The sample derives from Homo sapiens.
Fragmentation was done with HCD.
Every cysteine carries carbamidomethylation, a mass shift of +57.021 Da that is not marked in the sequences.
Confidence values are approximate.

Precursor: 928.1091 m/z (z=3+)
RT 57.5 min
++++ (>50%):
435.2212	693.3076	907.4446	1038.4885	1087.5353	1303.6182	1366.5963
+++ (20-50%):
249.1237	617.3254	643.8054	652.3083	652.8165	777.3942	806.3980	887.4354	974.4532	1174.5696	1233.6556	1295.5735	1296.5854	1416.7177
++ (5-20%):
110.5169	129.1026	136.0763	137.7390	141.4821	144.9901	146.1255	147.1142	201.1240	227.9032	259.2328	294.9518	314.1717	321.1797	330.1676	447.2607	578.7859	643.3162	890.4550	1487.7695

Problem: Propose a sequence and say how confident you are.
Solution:
1. RGSQTIDESLSELAEQMTIEENSSK [very strong]

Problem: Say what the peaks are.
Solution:
- 129.1026: y1-H2O+
- 147.1142: y1+
- 201.1240: int(SL)
- 314.1717: int(ELA)
- 321.1797: y3+
- 330.1676: int(TID)
- 435.2212: y4+
- 578.7859: b11-H2O++
- 643.3162: b12-H2O++
- 643.8054: b12-NH3++
- 652.3083: b12++
- 693.3076: y6+
- 806.3980: y7+
- 887.4354: b8+
- 907.4446: y8+
- 974.4532: b9+
- 1038.4885: y9+
- 1087.5353: b10+
- 1174.5696: b11+
- 1295.5735: y11+
- 1296.5854: y11+ isotope
- 1303.6182: b12+
- 1366.5963: y12+
- 1416.7177: b13+